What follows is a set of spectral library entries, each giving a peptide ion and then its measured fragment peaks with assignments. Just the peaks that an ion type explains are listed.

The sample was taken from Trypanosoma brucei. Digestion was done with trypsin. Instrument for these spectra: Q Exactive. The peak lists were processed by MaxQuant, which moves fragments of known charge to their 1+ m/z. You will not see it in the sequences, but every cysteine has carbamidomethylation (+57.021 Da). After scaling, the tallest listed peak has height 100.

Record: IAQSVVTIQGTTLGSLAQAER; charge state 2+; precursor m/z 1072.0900
(101.071 : 11) "Q immonium";(175.119 : 28) "y1";(185.129 : 7) "b2";(304.160 : 4) "y2";
(313.186 : 14) "b3";(382.211 : 5) "b4-H2O";(386.201 : 4) "internal AQSV";(400.218 : 6) "b4";
(481.278 : 7) "b5-H2O";(499.290 : 13) "b5";(503.254 : 14) "y4";(681.390 : 13) "b7-H2O";
(774.405 : 17) "y7";(831.432 : 44) "y8";(944.518 : 4) "y9";(1045.559 : 15) "y10";
(1146.601 : 18) "y11";(1203.634 : 47) "y12";(1314.664 : 7) "y13-NH3";(1331.700 : 100) "y13";
(1444.755 : 17) "y14";(1545.838 : 40) "y15";(1644.895 : 28) "y16"
Confidence: confident, 99%

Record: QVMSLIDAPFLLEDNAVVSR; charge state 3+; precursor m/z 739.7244
(101.071 : 5) "a1";(102.056 : 4) "E immonium";(104.053 : 5) "M immonium";(120.081 : 25) "F immonium";
(175.119 : 21) "y1";(200.140 : 16) "a2";(201.124 : 5) "internal SL";(215.139 : 10) "internal LE-CO";
(217.135 : 20) "internal PF-CO";(228.135 : 12) "b2";(243.134 : 4) "internal LE";(245.129 : 19) "internal PF";
(262.151 : 19) "y2";(358.212 : 10) "internal PFL";(361.219 : 22) "y3";(460.287 : 15) "y4";
(531.323 : 14) "y5";(541.280 : 4) "b5-H2O";(645.369 : 30) "y6";(760.395 : 56) "y7";
(769.390 : 6) "b7-H2O";(787.408 : 5) "b7";(840.425 : 17) "b8-H2O";(858.438 : 36) "b8";
(872.404 : 4) "y8-NH3";(889.440 : 100) "y8";(1002.522 : 72) "y9";(1102.562 : 10) "b10";
(1115.601 : 13) "y10"
Confidence: confident, 99%

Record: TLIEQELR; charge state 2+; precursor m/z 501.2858
(101.072 : 22) "Q immonium";(158.093 : 12) "y1-NH3";(175.119 : 48) "y1";(187.144 : 100) "a2";
(215.139 : 46) "b2";(288.203 : 22) "y2";(545.305 : 28) "y4";(674.347 : 58) "y5";
(787.434 : 94) "y6"
Confidence: confident, 98%

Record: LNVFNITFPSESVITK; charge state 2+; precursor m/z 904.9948
(102.056 : 4) "E immonium";(120.081 : 18) "F immonium";(129.102 : 14) "y1-H2O";(147.113 : 8) "y1";
(185.165 : 4) "internal VI-CO";(211.107 : 4) "b2-NH3";(213.160 : 24) "internal VI";(228.135 : 100) "b2";
(248.160 : 4) "y2";(262.119 : 4) "internal FN";(327.203 : 37) "b3";(361.188 : 7) "internal NVF";
(361.244 : 7) "y3";(375.202 : 6) "internal FNI";(401.165 : 4) "internal PSES";(474.272 : 4) "b4";
(547.345 : 10) "y5";(588.315 : 6) "b5";(860.477 : 63) "y8";(1007.531 : 18) "y9";
(1108.592 : 48) "y10";(1221.664 : 7) "y11";(1335.696 : 6) "y12"
Confidence: confident, 99%